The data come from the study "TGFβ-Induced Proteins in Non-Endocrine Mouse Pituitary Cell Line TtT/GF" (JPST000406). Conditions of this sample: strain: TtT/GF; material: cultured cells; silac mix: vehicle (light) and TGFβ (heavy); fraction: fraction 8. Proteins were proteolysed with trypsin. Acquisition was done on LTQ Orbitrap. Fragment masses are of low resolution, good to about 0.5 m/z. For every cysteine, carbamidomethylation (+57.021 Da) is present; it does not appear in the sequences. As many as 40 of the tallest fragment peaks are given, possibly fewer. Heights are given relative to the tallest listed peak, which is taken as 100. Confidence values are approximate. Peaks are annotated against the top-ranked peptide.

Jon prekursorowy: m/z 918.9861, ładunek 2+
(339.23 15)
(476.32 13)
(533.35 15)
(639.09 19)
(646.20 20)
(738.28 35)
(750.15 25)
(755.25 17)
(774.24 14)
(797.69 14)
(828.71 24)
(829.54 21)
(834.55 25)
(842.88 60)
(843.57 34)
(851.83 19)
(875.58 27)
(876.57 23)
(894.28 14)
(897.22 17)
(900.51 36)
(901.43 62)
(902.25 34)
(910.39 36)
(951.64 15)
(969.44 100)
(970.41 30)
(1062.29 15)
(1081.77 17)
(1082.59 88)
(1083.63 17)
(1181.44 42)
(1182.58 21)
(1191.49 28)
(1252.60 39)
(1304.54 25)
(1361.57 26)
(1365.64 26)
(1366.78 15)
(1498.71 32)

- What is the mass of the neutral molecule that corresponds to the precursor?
  (m/z − 1.00728) × 2 = 1835.958 Da.

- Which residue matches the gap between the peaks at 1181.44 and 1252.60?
  The two peaks differ by 71.16; this matches alanine (A), residue mass 71.04.

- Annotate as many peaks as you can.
  339.23 (y2 +WK[Label:13C(6)]), 646.20 (y5 +LGH), 969.44 (y8 +GHE), 1082.59 (y9 +L), 1181.44 (y10 +V), 1252.60 (y11 +A), 1365.64 (y12 +L), 755.25 (b7), 1191.49 (b11), 1304.54 (b12 +L), 1361.57 (b13 +G), 1498.71 (b14 +H), 842.88 (b15^2 +W), 894.28 (y7-H2O), 639.09 (b6-NH3), 738.28 (b7-NH3), 476.32 (y8-H2O^2 or y3), 970.41 (y8 M+1), 1083.63 (y9 M+1), 1182.58 (y10 M+1), 1366.78 (y12 M+1)

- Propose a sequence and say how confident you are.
    NEEVLAVLGHELGHWK[Label:13C(6)] [almost certain, 99%]

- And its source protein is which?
  CAAX prenyl protease 1 homolog (Zmpste24, Q80W54), residues 326 to 341.